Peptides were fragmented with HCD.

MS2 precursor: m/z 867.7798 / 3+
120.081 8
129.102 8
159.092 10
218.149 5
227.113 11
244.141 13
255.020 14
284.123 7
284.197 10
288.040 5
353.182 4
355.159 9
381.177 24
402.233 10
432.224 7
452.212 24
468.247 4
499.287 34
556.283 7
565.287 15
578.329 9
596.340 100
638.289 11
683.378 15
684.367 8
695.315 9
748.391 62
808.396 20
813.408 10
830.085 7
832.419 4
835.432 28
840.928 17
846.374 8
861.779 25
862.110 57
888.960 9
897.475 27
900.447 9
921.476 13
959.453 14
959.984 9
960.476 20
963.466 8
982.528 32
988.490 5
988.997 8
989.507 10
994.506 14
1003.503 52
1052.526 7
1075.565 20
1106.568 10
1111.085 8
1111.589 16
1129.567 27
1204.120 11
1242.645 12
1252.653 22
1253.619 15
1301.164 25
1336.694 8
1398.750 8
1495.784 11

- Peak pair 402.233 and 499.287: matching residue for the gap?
  The gap is 97.054, which matches proline (P), residue mass 97.053.

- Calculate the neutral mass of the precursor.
  2600.318 Da; that is (m/z − 1.00728) times 3.

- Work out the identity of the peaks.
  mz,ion
596.340,y6
748.391,y14^2
862.110,p-NH3^3
1003.503,b19^2
499.287,y5
982.528,y19^2
835.432,y24^3
897.475,y17^2
1301.164,p^2
861.779,p-H2O^3
452.212,b5
381.177,b4
1252.653,y24^2
1075.565,y20^2
808.396,b8
840.928,y16^2
1111.589,y21^2+i
683.378,y7
994.506,b19-H2O^2
921.476,b9
1204.120,y23^2
638.289,b6
1495.784,y14
402.233,y4
284.197,internal-GIL
1106.568,b11
159.092,Imm-W
355.159,internal-PGEA
959.984,b18^2
578.329,y6-H2O
888.960,y17-NH3^2
695.315,b7
129.102,y1-H2O
1111.085,y21^2
284.123,internal-PGE
218.149,y2
832.419,y16-NH3^2
353.182,a4

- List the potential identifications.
  PPGEAWGILGQPPNRPNHSPPPSAK 99%